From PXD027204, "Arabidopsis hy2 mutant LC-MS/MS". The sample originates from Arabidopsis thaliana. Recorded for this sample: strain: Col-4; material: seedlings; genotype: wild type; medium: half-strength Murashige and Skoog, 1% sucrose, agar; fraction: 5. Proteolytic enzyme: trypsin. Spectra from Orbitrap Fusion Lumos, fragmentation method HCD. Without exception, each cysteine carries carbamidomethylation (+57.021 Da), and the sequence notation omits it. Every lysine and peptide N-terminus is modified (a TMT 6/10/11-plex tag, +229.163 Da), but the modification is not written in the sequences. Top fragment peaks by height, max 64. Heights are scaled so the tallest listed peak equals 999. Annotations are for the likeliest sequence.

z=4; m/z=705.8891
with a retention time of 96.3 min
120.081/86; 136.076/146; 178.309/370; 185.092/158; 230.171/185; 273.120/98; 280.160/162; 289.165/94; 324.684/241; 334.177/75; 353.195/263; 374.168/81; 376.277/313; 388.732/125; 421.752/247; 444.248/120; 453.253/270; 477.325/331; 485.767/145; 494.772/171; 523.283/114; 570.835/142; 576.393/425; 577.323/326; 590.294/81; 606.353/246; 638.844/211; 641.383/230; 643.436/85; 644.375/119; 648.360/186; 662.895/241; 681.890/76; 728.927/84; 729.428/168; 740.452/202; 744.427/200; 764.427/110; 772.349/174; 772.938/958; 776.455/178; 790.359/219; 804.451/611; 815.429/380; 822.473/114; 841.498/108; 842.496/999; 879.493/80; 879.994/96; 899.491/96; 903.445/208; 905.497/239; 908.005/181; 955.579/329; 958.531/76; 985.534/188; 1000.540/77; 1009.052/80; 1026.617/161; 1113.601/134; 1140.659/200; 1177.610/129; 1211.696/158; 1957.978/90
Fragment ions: 376.277: y1 | 477.325: y2 | 576.393: y3 | 842.496: y5 | 421.752: y5²⁺ | 955.579: y6 | 1026.617: y7 | 1140.659: y8 | 570.835: y8²⁺ | 1211.696: y9 | 606.353: y9²⁺ | 662.895: y10²⁺ | 744.427: y11²⁺ | 772.938: y12²⁺ | 822.473: y13²⁺ | 879.493: y14²⁺ | 908.005: y15²⁺ | 958.531: y16²⁺ | 1009.052: y17²⁺ | 577.323: b3 | 648.360: b4 | 804.451: b6 | 905.497: b7 | 1177.610: b10 | 764.427: y12-NH3²⁺ | 899.491: y15-NH3²⁺ | 1000.540: y17-NH3²⁺ | 1113.601: y20-H2O²⁺ | 641.383: b5-CH4SO | 740.452: b6-CH4SO | 841.498: b7-CH4SO | 776.455: a6 | 273.120: internal TGN | 334.177: internal GYL | 374.168: internal TTGN | 136.076: imm Y | 230.171: whole tag | 879.994: y14²⁺ 13C
Ranking:
1. ISM(ox)AGVTTGNVGYLANAIHEVTK [0.99]
Molecular formula: C118[13C]8H208N30[15N]2O38S | Monoisotopic mass: 2819.5257 Da | Error: +0.6 ppm | Backbone bonds with an ion: 18 of 22 | Observed mass: 2819.527 Da | Order not fixed by the main ion series: I1-M3, G5-V6, H19-E20